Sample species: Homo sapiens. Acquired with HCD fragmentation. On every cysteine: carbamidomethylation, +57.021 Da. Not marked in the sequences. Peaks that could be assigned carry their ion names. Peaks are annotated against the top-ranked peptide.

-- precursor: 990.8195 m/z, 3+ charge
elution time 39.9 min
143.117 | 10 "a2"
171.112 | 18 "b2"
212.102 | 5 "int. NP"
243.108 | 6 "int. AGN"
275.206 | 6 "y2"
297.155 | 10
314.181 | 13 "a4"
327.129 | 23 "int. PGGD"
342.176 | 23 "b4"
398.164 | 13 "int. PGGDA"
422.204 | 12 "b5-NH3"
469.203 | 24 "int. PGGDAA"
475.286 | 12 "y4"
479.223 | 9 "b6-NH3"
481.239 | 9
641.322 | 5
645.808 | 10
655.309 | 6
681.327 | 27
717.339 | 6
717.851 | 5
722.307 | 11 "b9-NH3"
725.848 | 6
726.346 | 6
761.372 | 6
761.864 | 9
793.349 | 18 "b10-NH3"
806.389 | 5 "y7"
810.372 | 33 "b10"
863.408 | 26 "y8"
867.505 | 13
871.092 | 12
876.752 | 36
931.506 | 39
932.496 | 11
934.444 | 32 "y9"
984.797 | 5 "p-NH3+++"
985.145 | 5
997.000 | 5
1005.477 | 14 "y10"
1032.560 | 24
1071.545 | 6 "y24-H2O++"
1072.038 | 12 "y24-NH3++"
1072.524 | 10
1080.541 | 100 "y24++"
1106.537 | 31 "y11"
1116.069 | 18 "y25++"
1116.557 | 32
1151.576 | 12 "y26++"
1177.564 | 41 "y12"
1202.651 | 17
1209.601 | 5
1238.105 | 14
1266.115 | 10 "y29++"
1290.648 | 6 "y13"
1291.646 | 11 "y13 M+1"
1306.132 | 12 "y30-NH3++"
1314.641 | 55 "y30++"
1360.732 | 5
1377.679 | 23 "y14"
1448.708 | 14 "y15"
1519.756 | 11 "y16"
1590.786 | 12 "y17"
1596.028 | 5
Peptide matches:
1. VAGNPGGDAAPAATGTAAAASLATAAGSEDAEKK picked at isotope +1 - 90%
Chemical formula: C122H201N37O49
Matched intensity: 67%
Cleavages seen: 19 of 33
Source protein: Y-box-binding protein 3 (YBX3, P16989)
Position in protein: 52-85
Organism: Homo sapiens
Residues whose order the peaks leave open: V1-A2, G3-N4, G6-D8, P11-A17, S28-D30, A31-E32